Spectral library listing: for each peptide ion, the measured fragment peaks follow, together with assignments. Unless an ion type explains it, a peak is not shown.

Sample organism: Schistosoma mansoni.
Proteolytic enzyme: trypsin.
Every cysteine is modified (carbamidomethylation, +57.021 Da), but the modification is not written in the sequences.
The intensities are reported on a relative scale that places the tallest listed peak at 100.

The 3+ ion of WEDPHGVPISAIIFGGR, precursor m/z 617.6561
175.119 72 y1
289.161 22 y3
419.202 16 y4-NH3
436.230 91 y4
549.314 100 y5
662.403 39 y6
722.287 13 b6
733.440 16 y7
820.468 49 y8
1030.600 25 y10
Confidence: 99%

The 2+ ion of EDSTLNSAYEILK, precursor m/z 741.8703
129.102 68 y1-H2O
130.086 19 y1-NH3
136.076 100 imm(Y)
147.113 28 y1
217.081 10 a2
227.066 14 b2-H2O
245.074 9 b2
260.197 16 y2
314.098 7 b3-H2O
373.281 10 y3
415.144 8 b4-H2O
451.180 7 int(SAYE)
823.458 16 y7
937.499 19 y8
Confidence: 99%

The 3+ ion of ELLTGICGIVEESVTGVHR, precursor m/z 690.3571
175.119 87 y1
215.139 80 a2
225.123 11 b2-H2O
243.132 31 b2
331.145 23 int(GIC)
468.266 12 y4
569.314 28 y5
668.381 18 y6
755.420 29 y7
884.455 51 y8
1013.499 46 y9
1112.566 100 y10
1282.667 31 y12
Confidence: 90%

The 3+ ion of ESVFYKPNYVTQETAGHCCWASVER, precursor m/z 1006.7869
212.103 46 int(PN)
217.082 19 b2
229.118 9 int(VE)
292.166 25 int(YK)
298.140 59 b3-H2O
316.150 38 b3
375.166 72 int(PNY)
435.224 15 a4
463.218 12 b4
474.233 19 b8-H2O 2+
490.261 21 y4
561.300 22 y5
747.379 23 y6
907.400 41 y7
976.476 62 b17 2+
1067.438 100 y8
1124.474 17 y19-NH3 2+
1132.987 37 y19 2+
1197.041 10 y20 2+
1197.545 18 y20 2+ iso1
1204.497 44 y9
1261.522 76 y10
1332.571 64 y11
1433.598 94 y12
1562.634 42 y13
1690.711 22 y14
1791.750 62 y15
1890.803 11 y16
2053.879 14 y17
Confidence: 99%